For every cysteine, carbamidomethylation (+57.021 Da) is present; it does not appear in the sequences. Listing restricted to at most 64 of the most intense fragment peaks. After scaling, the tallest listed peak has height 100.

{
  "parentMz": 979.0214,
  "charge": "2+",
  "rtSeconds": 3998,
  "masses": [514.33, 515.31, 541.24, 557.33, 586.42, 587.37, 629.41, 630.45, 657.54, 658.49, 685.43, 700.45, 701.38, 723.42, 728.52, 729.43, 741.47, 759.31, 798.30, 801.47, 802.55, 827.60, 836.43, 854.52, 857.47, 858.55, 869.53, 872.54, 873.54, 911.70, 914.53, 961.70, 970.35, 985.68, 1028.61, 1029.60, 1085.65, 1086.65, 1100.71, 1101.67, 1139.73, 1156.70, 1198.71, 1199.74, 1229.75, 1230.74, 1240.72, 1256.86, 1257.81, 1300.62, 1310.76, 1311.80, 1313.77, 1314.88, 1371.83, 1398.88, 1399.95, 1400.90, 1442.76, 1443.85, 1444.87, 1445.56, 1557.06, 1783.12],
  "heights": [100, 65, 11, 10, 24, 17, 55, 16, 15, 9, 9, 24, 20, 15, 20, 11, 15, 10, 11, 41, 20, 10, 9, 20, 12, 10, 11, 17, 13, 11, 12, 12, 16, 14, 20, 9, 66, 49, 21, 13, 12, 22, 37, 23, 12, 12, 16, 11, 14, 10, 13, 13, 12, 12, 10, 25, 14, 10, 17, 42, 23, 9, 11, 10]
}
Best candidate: AGETSITVIGNLTADPELR
Match confidence: confident, 99%
Could also be: n/a
Formula: C83H141N23O31 | Monoisotopic mass: 1956.0164 Da | Error: +6.1 ppm | Bond coverage: 10 of 18 | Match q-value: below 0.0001
Annotation: 514.33: y4, 541.24: b6-H2O, 629.41: y5, 630.45: y5+i, 700.45: y6, 741.47: b8-H2O, 801.47: y7, 802.55: y7+i, 854.52: b9-H2O, 872.54: b9, 914.53: y8, 970.35: prec-H2O²⁺, 1028.61: y9, 1029.60: y9+i, 1085.65: y10, 1086.65: y10+i, 1139.73: b12-NH3, 1156.70: b12, 1198.71: y11, 1199.74: y11+i, 1229.75: a13, 1240.72: b13-NH3, 1257.81: b13, 1310.76: b14-H2O, 1398.88: y13, 1399.95: y13+i, 1443.85: b15, 1444.87: b15+i, 1783.12: b18

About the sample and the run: The sample is from Cutibacterium granulosum DSM 20700. Enzyme: trypsin. Fragmentation: CID; instrument: Orbitrap Fusion Lumos. Fragment m/z values are accurate only to about 0.5.